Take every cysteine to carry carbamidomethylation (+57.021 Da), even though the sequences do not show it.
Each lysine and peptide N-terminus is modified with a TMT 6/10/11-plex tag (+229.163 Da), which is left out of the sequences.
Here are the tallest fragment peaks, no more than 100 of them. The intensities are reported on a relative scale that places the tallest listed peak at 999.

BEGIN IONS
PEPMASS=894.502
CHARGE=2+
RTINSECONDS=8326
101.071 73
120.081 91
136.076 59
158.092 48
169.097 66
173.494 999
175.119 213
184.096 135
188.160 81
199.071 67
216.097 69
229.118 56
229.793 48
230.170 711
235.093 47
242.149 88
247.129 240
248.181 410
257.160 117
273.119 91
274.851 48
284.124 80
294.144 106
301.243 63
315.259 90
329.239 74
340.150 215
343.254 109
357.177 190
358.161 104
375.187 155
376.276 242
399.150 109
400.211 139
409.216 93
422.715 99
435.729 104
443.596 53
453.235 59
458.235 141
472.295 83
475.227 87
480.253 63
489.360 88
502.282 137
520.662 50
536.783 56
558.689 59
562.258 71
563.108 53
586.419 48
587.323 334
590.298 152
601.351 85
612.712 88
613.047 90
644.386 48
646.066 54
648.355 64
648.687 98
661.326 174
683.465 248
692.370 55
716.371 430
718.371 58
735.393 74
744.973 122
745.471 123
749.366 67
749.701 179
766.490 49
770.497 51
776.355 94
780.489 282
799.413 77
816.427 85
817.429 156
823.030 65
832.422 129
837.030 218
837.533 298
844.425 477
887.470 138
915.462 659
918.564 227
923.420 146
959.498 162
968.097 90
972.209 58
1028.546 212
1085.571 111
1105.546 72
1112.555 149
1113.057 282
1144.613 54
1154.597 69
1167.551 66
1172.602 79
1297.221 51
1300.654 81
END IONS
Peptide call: SSADLEWSPPLK [0.90]
PTMs: only the fixed ones | Calculated mass: 1786.9871 Da | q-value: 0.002 | Measured neutral mass: 1786.989 Da | Residues whose order the peaks leave open: S1-D4, L5-E6
Ion assignments:
| m/z | ion |
|---|---|
| 230.170 | intact tag |
| 376.276 | y1 |
| 489.360 | y2 |
| 586.419 | y3 |
| 590.298 | b4 |
| 683.465 | y4 |
| 770.497 | y5 |
| 832.422 | b6 |
| 1105.546 | b8 |

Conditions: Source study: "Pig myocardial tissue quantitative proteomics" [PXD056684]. The specimen is from Sus scrofa domesticus. Sample details: strain: Large White; material: myocardial tissue. Protease used: trypsin. Acquisition details: instrument Orbitrap Fusion, fragmentation HCD.